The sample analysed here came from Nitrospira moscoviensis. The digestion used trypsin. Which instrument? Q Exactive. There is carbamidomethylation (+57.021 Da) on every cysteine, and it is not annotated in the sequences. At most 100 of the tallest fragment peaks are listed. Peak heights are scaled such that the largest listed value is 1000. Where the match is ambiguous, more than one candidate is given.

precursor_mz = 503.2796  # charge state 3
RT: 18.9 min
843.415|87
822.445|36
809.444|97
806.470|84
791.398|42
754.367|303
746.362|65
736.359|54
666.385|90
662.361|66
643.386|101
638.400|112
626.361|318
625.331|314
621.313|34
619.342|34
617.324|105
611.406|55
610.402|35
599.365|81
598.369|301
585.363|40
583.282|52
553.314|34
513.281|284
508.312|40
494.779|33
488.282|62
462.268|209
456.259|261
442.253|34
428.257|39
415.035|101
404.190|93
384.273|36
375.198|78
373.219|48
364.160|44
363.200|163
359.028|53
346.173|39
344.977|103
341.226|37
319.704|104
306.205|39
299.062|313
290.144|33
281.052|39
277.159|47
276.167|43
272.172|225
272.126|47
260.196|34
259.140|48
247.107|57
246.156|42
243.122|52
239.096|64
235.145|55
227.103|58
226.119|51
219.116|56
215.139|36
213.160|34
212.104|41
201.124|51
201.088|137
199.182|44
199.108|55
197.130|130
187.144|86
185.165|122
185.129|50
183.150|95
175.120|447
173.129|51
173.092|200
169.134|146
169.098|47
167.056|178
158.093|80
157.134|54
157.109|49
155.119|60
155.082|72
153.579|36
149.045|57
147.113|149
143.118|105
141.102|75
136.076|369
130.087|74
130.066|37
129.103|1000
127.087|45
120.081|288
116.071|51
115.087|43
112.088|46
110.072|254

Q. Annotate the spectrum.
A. 112.088 (immonium R-17), 136.076 (immonium Y), 157.109 (y1-18), 158.093 (y1-17), 175.120 (y1), 259.140 (y2-17), 276.167 (y2), 341.226 (b3), 346.173 (y3-17), 363.200 (y3), 442.253 (b8(2+)), 456.259 (b4), 462.268 (y4), 513.281 (b5), 598.369 (a6), 625.331 (y5), 626.361 (b6), 736.359 (y6-18), 754.367 (y6)

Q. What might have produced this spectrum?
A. RALDGLKEYVSTR [99%]

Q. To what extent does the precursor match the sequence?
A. Theoretical m/z 503.2791; mass error +1.0 ppm.

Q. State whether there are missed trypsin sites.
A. 2 in total, after R1 and K7.

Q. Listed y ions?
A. y1, y2, y3, y4, y5 and y6.